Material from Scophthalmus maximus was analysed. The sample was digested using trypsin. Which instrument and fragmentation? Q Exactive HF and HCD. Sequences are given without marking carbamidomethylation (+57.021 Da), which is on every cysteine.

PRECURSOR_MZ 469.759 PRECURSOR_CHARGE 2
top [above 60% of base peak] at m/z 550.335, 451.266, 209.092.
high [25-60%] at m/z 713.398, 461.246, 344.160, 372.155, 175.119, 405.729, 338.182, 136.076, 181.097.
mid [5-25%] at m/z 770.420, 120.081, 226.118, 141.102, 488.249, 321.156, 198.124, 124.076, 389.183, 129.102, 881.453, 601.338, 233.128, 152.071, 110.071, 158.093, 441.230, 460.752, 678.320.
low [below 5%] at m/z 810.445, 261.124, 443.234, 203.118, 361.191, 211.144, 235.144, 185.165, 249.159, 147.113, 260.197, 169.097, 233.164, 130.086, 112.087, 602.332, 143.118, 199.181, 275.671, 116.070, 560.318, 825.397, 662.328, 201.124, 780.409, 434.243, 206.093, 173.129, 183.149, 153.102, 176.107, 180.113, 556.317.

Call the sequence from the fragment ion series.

The uncharged mass of the precursor at m/z 469.759 (2+) is 937.503 Da.

y series (read from the C-terminus; start 19.018, water plus a proton):
y1 175.119: +156.101 = R
y2 338.182: +163.063 = Y
y3 451.266: +113.084 = L/I
y4 550.335: +99.069 = V
Interval from the last y ion to the full peptide (MH+): 388.18 = an open gap

b fragments, read from the N-terminus, starting with one proton (1.007):
b2 261.124: +260.117 = a gap that fits L/I + M(+15.99), or P + Y (order open)
b3 389.183: +128.059 = Q
b4 488.249: +99.066 = V
b5 601.338: +113.089 = L/I
Last b ion to whole peptide (MH+, less water): 319.16 = a gap that fits R + Y (order open)

These singly charged ions give only part of the sequence: <gap 260.117>QVLYR. Read L as L or I.

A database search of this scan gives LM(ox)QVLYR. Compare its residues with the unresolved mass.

260.117 Da is LM(ox), whose residues add up to 260.119.
Whole peptide: calculated 937.506 Da, measured 937.503.

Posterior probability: 98%
Peaks accounted for:
ion	m/z
y1	175.119
y2	338.182
y3	451.266
y4	550.335
y4 2+	275.671
b2	261.124
b3	389.183
b4	488.249
b5	601.338
y1-NH3	158.093
y2-NH3	321.156
y3-NH3	434.243
b3-NH3	372.155
a2	233.128
a3	361.191
prec-H2O 2+	460.752
prec-NH3 2+	461.246
imm R-NH3	112.087
imm Y	136.076